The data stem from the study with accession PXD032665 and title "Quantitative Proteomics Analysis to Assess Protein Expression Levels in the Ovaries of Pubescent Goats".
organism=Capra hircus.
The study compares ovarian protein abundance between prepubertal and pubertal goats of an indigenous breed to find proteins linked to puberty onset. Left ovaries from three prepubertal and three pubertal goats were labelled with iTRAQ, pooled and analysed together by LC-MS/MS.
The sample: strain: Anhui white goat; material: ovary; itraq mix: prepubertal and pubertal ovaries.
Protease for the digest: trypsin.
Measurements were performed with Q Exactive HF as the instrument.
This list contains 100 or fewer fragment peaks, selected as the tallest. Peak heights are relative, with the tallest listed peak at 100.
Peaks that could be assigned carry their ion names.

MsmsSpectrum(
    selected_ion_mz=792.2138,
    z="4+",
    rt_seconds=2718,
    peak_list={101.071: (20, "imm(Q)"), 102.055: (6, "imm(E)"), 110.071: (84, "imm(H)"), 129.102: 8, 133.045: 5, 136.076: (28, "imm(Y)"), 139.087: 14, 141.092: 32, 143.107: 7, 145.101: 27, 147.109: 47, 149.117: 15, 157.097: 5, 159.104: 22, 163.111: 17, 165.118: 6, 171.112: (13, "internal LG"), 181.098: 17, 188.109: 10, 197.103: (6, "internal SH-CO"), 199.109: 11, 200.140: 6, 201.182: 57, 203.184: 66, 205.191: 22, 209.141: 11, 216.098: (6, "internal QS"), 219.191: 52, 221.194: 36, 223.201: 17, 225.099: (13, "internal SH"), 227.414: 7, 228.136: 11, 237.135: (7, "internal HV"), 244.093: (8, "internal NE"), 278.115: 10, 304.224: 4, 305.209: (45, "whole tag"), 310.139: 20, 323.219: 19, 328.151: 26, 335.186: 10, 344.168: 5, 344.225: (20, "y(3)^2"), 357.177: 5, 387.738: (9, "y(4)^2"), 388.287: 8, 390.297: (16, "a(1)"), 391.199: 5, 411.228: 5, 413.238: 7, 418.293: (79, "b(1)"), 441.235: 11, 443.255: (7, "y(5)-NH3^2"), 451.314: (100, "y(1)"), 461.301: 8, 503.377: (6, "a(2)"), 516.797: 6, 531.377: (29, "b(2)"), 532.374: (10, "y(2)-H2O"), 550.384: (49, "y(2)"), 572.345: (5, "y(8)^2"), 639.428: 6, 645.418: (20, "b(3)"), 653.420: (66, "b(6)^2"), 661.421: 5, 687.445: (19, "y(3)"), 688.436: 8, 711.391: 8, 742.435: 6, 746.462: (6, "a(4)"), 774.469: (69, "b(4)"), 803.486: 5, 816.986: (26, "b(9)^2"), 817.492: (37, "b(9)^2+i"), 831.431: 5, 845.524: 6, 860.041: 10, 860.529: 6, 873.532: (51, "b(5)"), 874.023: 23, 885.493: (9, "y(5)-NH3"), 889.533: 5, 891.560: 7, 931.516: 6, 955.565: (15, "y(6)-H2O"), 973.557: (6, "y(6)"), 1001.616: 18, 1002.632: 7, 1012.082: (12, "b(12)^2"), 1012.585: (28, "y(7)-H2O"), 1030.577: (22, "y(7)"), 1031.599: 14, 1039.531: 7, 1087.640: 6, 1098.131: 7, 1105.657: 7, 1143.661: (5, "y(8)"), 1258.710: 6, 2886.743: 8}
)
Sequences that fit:
- (+304.21)-IINEVK(+304.21)PTEIYNLGAQSHVK(+304.21) | 0.99
PTMs: an iTRAQ 8-plex tag on the N-terminus, an iTRAQ 8-plex tag on K6 and an iTRAQ 8-plex tag on K20; Chemical formula: C122[13C]21H237N36[15N]3O40; Calculated mass: 3164.8326 Da; Matched intensity: 53%; Bonds covered: 14 of 19; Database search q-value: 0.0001; Observed mass: 3164.826 Da